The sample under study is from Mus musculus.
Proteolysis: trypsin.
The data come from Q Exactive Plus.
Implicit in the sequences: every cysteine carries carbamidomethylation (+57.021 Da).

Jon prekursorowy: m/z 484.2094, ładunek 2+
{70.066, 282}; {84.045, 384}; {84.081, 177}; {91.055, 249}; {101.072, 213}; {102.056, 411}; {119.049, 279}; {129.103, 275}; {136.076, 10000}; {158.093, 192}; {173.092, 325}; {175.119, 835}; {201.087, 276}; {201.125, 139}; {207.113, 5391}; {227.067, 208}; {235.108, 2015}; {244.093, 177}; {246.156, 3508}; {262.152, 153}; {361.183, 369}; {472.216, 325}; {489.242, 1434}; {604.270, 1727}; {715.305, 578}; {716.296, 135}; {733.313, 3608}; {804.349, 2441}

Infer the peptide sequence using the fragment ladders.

The precursor sits at m/z 484.2094 with charge 2+, so the neutral mass is 966.404 Da.

For the y series, read from the C-terminus and start from water plus a proton (19.018):
y1 175.119: +156.101 = R
y2 246.156: +71.037 = A
y3 361.183: +115.027 = D
y4 489.242: +128.059 = Q
y5 604.270: +115.028 = D
y6 733.313: +129.043 = E
y7 804.349: +71.036 = A
Beyond the last y ion, up to the whole peptide (MH+): 163.06 = Y

The match is YAEDQDAR (calculated mass 966.404 Da).

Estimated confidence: 99%
Marked peaks:
E-H2O immonium: 84.045
Q immonium: 101.072
E immonium: 102.056
Y immonium: 136.076
y1-NH3: 158.093
int. AE-CO: 173.092
y1: 175.119
int. AE: 201.087
a2: 207.113
b2: 235.108
int. DQ: 244.093
y2: 246.156
y3: 361.183
y4-NH3: 472.216
y4: 489.242
y5: 604.270
y6-H2O: 715.305
y6: 733.313
y7: 804.349